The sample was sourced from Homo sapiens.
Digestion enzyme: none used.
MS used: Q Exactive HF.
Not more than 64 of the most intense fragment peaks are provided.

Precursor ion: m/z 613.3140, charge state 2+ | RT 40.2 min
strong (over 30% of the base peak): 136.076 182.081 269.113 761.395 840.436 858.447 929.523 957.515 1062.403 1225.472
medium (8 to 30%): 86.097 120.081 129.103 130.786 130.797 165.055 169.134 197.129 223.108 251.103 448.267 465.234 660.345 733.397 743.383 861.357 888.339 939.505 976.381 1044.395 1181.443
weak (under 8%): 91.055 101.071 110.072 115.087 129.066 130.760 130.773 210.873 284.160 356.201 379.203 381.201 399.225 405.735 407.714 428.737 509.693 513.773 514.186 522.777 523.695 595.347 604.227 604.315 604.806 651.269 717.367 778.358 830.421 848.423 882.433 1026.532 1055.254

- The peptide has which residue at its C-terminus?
  Tyrosine [Y].

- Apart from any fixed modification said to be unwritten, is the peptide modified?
  The answer is no.

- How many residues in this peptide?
  Length: 10 residues.

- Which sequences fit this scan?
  {"RKYPDTPVSY": "very high"}

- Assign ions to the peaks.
  136.08 -> Imm-Y, 169.13 -> int PV-CO, 182.08 -> y1, 197.13 -> int PV, 251.10 -> y2-H2O, 269.11 -> y2, 284.16 -> int PVS, 381.20 -> b6++, 448.27 -> b3, 465.23 -> y4, 513.77 -> b9-H2O++, 522.78 -> b9++, 604.32 -> p-H2O++, 604.81 -> p-NH3++, 660.35 -> b5, 733.40 -> a6, 743.38 -> b6-H2O, 761.40 -> b6, 778.36 -> y7, 840.44 -> b7-H2O, 858.45 -> b7, 929.52 -> a8, 939.51 -> b8-H2O, 957.52 -> b8, 1026.53 -> b9-H2O

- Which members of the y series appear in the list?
  y1, y2, y4 and y7.

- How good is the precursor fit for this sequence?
  We calculate m/z 613.3142, so the error is -0.4 ppm.

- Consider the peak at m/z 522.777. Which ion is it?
  The peak at m/z 522.777 belongs to b9++, i.e. the first 9 residues (RKYPDTPVS), charge 2+.